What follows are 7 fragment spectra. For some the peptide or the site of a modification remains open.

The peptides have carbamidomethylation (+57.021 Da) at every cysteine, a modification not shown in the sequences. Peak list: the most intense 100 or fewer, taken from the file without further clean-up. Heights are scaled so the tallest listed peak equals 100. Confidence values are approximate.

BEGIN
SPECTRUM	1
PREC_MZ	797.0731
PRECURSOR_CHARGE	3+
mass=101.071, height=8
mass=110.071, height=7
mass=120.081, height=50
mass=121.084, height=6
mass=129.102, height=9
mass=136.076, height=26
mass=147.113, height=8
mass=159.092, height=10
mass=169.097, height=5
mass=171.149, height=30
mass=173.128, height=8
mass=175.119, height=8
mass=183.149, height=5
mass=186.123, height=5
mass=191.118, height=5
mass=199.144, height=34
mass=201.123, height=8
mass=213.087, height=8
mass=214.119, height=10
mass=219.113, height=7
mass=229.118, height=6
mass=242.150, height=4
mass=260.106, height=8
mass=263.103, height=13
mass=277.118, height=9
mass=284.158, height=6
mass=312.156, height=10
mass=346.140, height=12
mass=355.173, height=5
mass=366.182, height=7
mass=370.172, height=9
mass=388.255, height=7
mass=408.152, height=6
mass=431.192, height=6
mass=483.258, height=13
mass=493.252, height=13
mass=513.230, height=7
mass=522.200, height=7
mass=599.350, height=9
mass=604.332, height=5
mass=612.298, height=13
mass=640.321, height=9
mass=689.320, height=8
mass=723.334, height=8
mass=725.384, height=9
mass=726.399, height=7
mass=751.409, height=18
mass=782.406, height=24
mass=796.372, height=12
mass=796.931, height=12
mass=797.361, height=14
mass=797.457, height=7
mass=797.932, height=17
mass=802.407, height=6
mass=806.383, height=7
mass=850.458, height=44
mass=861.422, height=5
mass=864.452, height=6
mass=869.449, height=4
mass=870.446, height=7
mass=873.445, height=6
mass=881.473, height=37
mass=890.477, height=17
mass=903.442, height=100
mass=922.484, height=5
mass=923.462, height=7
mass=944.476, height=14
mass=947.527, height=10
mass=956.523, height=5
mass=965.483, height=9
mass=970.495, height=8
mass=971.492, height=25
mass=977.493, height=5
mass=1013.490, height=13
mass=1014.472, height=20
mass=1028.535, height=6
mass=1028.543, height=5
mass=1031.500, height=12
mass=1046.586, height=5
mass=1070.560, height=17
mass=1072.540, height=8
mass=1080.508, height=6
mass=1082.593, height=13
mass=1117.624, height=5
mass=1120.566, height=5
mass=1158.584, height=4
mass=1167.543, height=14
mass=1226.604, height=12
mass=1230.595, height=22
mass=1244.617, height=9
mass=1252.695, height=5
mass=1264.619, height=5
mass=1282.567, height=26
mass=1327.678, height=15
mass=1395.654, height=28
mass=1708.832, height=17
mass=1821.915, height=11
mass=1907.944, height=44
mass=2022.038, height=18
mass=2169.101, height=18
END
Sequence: PQTGEVIGVFESIQPSDTDLGAK at M+1 [very likely]
Fragment assignments:
147.11 y1
388.26 y4
604.33 y6
806.38 y8
903.44 y9
1031.50 y10
513.23 b5
612.30 b6
725.38 b7
782.41 b8
881.47 b9
1028.54 b10
1244.62 b12
129.10 y1-H2O
201.12 y2-NH3
1013.49 y10-H2O
1014.47 y10-NH3
864.45 b9-NH3
1226.60 b12-H2O
242.15 int LGA
101.07 imm Q
120.08 imm F
121.08 imm F 13C

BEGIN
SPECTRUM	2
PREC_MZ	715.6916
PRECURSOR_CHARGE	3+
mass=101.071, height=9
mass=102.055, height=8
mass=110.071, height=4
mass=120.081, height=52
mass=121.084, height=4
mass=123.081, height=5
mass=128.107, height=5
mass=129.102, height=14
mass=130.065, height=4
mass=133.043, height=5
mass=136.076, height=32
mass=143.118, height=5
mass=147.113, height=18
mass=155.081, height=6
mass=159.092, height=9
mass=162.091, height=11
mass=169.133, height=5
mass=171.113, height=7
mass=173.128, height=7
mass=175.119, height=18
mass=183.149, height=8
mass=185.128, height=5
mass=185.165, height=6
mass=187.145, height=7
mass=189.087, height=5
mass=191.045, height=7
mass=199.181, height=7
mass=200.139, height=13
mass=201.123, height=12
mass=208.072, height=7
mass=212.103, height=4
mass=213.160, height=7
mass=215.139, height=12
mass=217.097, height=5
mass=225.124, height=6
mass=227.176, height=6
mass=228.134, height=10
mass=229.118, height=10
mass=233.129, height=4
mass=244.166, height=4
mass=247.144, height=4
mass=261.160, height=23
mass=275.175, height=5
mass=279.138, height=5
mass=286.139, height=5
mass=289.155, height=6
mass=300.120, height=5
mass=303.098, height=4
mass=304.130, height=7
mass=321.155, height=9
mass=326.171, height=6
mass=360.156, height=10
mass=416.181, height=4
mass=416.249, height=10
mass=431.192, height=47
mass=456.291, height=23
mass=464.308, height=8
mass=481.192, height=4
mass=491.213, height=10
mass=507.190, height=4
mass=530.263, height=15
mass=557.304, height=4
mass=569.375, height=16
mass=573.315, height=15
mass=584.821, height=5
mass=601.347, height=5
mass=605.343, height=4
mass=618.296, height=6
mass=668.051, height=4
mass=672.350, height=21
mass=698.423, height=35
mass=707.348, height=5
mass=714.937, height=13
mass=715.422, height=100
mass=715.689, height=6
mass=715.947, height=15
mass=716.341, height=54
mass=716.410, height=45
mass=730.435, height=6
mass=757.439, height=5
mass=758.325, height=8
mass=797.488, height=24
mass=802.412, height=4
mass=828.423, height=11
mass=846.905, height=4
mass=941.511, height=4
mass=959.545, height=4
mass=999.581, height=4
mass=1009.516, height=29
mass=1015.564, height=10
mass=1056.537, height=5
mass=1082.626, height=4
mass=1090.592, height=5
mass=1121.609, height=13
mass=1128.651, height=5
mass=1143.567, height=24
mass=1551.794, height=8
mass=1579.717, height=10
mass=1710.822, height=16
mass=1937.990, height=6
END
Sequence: TSEYISAYM(ox)DGLVELPALR at M+1 [very likely]
Fragment assignments:
175.12 y1
456.29 y4
569.38 y5
698.42 y6
797.49 y7
1082.63 y10
189.09 b2
481.19 b4
1937.99 y17-H2O
300.12 b3-H2O
102.06 imm E
136.08 imm Y

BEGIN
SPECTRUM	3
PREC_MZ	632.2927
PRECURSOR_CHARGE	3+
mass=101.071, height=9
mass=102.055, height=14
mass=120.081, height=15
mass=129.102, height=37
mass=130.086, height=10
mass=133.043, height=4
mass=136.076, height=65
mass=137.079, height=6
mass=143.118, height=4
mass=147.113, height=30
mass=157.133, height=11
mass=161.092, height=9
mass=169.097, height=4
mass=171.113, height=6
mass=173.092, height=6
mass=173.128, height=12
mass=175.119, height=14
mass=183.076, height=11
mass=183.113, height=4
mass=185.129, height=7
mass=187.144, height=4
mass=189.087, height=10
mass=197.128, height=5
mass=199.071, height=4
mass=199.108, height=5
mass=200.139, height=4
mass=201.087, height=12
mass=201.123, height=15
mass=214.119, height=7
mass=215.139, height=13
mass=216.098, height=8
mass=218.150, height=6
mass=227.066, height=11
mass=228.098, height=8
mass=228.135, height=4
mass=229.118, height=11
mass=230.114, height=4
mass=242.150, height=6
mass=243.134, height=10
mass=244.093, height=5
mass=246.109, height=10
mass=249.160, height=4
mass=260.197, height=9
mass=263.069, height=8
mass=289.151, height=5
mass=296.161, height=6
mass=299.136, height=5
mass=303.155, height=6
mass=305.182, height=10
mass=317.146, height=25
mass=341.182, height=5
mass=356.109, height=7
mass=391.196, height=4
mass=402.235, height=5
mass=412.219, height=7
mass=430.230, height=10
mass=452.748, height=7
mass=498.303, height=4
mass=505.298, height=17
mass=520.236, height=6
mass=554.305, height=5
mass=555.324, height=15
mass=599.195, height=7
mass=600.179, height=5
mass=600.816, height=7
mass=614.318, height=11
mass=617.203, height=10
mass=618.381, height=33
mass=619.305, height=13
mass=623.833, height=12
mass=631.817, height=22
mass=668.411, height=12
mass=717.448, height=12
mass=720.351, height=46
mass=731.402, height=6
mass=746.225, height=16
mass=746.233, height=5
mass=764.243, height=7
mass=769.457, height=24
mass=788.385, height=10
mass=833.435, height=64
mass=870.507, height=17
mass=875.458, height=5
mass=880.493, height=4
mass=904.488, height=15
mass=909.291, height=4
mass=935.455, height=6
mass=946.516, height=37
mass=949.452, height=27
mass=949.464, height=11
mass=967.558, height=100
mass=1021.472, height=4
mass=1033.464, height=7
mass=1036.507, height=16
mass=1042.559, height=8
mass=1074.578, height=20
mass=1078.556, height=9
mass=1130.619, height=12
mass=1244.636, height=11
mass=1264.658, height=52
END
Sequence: QDEEDM(ox)YPTTLGHTIK at M+1 [near certain]
Fragment assignments:
147.11 y1
260.20 y2
498.30 y4
555.32 y5
668.41 y6
769.46 y7
870.51 y8
967.56 y9
1130.62 y10
244.09 b2
617.20 b5
764.24 b6
129.10 y1-H2O
130.09 y1-NH3
227.07 b2-NH3
356.11 b3-NH3
599.20 b5-H2O
600.18 b5-NH3
746.23 b6-H2O
909.29 b7-H2O
101.07 a1
216.10 a2
102.06 imm E
136.08 imm Y
137.08 imm Y 13C

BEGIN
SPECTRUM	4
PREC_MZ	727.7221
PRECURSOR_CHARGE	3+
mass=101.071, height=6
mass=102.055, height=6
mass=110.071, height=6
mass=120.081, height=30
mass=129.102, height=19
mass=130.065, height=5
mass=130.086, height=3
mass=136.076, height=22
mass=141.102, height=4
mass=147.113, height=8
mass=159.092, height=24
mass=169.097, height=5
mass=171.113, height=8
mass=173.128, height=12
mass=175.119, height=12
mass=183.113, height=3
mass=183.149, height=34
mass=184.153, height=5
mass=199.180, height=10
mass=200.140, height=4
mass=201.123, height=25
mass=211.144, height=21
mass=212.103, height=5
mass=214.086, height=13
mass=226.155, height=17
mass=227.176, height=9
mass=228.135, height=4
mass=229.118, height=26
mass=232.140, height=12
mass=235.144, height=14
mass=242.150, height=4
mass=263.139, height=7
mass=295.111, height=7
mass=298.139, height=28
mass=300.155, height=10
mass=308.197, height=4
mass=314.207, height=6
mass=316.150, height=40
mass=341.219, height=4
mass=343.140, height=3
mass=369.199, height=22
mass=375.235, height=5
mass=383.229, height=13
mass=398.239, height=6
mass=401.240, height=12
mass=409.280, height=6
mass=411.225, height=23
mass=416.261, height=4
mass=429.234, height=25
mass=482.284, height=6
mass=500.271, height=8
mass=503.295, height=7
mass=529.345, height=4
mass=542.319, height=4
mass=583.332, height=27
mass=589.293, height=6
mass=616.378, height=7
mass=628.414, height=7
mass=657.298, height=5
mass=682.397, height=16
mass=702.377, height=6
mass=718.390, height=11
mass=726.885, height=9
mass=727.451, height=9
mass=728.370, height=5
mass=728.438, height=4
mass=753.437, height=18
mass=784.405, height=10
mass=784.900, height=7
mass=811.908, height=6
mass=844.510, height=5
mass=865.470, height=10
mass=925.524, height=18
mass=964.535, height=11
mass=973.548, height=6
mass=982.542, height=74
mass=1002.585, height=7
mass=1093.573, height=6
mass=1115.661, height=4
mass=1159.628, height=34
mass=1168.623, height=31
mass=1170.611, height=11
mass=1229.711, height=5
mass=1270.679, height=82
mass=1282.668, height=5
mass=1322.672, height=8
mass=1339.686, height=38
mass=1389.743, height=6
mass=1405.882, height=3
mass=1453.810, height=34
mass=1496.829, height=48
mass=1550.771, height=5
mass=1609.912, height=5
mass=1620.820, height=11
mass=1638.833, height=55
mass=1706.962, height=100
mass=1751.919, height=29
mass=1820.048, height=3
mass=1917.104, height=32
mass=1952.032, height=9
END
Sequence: IDSLIADIGNWGATAVTIHGR at M+1 [near certain]
Fragment assignments:
175.12 y1
232.14 y2
369.20 y3
482.28 y4
583.33 y5
682.40 y6
753.44 y7
925.52 y9
982.54 y10
1168.62 y11
1282.67 y12
1339.69 y13
784.41 y15 2+
1638.83 y16
1751.92 y17
1952.03 y19
229.12 b2
316.15 b3
429.23 b4
542.32 b5
964.54 y10-H2O
1322.67 y13-NH3
1550.77 y15-NH3
1620.82 y16-H2O
298.14 b3-H2O
411.23 b4-H2O
201.12 a2
401.24 a4
171.11 int IG
199.18 int LI-CO
227.18 int LI
300.16 int IAD
314.21 int SLI
110.07 imm H
159.09 imm W
784.90 y15 2+ 13C

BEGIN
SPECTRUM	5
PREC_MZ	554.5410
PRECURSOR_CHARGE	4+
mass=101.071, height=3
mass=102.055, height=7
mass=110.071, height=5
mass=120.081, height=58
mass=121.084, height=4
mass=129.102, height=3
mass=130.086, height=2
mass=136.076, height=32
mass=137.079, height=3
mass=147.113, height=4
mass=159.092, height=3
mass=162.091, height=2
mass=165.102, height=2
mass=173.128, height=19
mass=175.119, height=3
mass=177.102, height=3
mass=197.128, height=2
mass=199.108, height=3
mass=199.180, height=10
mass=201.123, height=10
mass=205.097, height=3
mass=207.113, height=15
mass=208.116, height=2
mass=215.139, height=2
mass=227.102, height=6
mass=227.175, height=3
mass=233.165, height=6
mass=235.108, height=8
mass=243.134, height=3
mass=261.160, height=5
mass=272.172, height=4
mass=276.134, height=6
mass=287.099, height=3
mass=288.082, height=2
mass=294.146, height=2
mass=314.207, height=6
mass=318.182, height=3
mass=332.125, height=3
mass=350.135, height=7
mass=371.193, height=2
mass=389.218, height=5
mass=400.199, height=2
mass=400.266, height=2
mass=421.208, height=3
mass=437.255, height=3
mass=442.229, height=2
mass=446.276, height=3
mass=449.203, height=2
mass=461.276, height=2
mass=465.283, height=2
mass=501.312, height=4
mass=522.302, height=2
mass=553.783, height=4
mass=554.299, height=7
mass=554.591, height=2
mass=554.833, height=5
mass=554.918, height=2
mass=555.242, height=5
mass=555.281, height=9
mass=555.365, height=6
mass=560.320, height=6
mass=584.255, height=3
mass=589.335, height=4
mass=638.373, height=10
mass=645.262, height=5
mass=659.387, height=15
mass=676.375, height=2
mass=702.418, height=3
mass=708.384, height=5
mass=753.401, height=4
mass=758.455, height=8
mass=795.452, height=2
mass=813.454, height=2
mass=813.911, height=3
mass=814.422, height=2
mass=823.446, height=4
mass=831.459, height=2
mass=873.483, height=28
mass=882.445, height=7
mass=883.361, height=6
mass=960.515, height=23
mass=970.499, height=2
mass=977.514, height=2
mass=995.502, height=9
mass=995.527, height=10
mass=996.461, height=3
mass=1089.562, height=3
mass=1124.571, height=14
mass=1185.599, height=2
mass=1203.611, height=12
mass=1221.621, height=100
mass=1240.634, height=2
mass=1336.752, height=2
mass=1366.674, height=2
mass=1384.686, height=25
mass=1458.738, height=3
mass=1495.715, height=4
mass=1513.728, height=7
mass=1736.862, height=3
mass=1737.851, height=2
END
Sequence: SLLFQIEYPEIEDHTKPR [likely]
Fragment assignments:
175.12 y1
272.17 y2
400.27 y3
501.31 y4
638.37 y5
753.40 y6
882.45 y7
995.53 y8
1124.57 y9
1221.62 y10
1384.69 y11
1513.73 y12
813.91 y13 2+
201.12 b2
314.21 b3
461.28 b4
589.34 b5
702.42 b6
831.46 b7
1366.67 y11-H2O
1495.72 y12-H2O
1736.86 y14-H2O
813.45 b7-H2O
173.13 a2
199.11 int PE-CO
199.18 int LL-CO
215.14 int IE-CO
227.10 int PE
227.18 int LL
233.17 int LF-CO
243.13 int IE
261.16 int LF
276.13 int FQ
371.19 int QIE
389.22 int LFQ
584.26 int PEIED
101.07 imm Q
102.06 imm E
110.07 imm H
120.08 imm F
136.08 imm Y
121.08 imm F 13C
137.08 imm Y 13C
1737.85 y14-H2O 13C

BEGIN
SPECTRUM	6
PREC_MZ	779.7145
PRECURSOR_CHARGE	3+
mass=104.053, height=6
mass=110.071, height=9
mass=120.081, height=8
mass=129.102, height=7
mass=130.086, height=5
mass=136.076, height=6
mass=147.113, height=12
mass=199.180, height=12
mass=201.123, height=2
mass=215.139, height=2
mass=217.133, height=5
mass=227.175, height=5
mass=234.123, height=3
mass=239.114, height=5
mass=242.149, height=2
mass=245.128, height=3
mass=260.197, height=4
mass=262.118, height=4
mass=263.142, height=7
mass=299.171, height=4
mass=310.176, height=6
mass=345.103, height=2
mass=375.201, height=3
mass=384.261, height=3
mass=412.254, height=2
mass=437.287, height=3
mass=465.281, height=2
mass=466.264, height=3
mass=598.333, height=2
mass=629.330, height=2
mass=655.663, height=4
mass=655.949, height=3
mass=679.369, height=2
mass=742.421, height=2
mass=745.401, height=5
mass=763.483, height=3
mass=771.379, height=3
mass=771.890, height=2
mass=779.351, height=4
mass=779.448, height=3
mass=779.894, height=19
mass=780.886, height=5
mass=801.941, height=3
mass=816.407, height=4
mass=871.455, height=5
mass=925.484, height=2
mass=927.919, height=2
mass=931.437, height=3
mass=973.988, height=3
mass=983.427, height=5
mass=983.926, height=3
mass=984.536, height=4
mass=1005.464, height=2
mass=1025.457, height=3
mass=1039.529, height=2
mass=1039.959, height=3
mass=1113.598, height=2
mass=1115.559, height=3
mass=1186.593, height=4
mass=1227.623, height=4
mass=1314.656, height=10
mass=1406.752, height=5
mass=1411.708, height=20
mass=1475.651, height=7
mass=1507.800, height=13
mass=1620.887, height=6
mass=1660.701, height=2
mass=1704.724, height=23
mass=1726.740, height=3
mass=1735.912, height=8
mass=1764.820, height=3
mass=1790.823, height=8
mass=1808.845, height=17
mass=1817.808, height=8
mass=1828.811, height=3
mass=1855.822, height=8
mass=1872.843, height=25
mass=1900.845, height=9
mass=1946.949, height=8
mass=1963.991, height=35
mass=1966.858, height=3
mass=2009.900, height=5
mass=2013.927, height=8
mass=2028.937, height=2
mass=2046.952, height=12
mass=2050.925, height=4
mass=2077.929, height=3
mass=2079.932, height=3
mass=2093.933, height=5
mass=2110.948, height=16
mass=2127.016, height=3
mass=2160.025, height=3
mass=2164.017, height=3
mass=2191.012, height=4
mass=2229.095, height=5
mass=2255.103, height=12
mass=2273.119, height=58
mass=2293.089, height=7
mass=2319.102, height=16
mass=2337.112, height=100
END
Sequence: IITHPNFNGNTLDNDIM(ox)LIK plus a potassium ion in place of a proton (+37.956 Da), site not determined [toss-up]
Fragment assignments:
147.11 y1
260.20 y2
1872.84 y16
2009.90 y17
1005.46 y17 2+
2110.95 y18
227.18 b2
465.28 b4
1475.65 b13
1704.72 b15
1817.81 b16
2077.93 b18
2191.01 b19
129.10 y1-H2O
130.09 y1-NH3
1808.85 y16-CH4SO
1855.82 y16-NH3
927.92 y16-H2O 2+
2046.95 y18-CH4SO
2093.93 y18-NH3
2160.03 y19-CH4SO
1900.85 b17-CH4SO
2013.93 b18-CH4SO
2127.02 b19-CH4SO
199.18 a2
437.29 a4
2337.11 p
104.05 imm M
110.07 imm H
120.08 imm F

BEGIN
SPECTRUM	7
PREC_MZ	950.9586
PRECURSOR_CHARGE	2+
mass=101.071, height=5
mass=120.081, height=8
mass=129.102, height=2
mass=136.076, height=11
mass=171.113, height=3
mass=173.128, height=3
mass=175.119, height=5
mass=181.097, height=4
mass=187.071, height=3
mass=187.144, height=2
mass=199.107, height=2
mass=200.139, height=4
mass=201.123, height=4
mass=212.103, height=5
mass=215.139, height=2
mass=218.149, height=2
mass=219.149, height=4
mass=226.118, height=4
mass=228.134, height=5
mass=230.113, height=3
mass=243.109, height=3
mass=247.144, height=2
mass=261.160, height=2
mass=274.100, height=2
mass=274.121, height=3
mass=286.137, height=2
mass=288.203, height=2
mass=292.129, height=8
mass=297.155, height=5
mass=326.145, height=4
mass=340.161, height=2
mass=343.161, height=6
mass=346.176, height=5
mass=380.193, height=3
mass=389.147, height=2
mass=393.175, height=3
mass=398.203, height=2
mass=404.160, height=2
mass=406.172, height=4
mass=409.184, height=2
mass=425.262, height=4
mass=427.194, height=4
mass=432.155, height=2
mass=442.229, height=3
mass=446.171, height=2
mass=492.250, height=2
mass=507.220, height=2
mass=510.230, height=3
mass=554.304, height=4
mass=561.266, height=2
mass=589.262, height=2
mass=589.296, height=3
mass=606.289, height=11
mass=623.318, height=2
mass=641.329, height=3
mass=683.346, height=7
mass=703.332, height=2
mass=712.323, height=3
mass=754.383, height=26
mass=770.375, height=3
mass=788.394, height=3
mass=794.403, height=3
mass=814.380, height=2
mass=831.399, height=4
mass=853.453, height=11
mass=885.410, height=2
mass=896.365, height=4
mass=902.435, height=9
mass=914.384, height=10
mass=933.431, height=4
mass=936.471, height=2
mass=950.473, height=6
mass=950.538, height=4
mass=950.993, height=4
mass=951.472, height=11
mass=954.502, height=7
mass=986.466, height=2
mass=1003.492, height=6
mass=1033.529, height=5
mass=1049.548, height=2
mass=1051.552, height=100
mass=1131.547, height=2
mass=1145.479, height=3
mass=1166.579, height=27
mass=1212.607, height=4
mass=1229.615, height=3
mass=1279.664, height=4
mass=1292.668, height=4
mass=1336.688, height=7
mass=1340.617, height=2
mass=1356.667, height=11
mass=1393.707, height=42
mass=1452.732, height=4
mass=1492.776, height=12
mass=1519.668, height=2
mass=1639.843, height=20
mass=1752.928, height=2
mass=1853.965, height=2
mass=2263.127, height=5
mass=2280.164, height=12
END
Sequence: ICDGVGSYLQM(ox)CGLLAK [likely]
Fragment assignments:
218.15 y2
936.47 y8
1049.55 y9
1212.61 y10
1356.67 y12
814.38 y15 2+
274.12 b2
389.15 b3
446.17 b4
129.10 y1-H2O
200.14 y2-H2O
201.12 y2-NH3
641.33 y11-H2O 2+
1292.67 y12-CH4SO
885.41 y16-H2O 2+
101.07 imm Q
136.08 imm Y

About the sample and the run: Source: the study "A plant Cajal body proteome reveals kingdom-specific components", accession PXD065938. This one is from Nicotiana benthamiana. Digested with trypsin. Charge deconvolution was applied to those fragments whose charge was readable.